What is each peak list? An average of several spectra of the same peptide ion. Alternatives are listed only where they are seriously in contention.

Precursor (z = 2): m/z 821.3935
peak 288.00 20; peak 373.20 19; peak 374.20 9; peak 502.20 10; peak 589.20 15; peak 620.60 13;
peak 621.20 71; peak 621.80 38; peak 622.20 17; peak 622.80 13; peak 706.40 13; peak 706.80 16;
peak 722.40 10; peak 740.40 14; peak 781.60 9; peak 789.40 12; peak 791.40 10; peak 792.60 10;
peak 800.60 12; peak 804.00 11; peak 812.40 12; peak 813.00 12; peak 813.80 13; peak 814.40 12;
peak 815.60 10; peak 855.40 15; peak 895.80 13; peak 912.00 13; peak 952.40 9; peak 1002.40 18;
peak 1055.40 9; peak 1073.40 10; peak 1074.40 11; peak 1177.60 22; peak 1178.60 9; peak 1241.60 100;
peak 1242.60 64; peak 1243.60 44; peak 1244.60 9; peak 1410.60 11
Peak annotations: y6 (740.40), y7 (855.40), y8 (1002.40), y8++ (502.20), y9 (1073.40), y11 (1241.60), y11++ (621.20), y13++ (706.40), b13 (1410.60), y6-H2O (722.40), y9-H2O (1055.40), a4 (373.20), prec-H2O++ (812.40), y11 M+1 (1242.60)
Interpretation: MVGLPAAFDM[Oxidation]M[Oxidation]LTGR 99%
Theoretical neutral mass: 1640.7725 Da | Intensity explained: 50% | Bond coverage: 7 of 14 | Residues whose order the peaks leave open: M1-V2, G3-L4, P5-A6, M10-T13, G14-R15

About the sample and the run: Sample origin: Danio rerio. MS/MS fragmentation: CID. Fragments were measured at unit resolution, so match them within 0.5 m/z.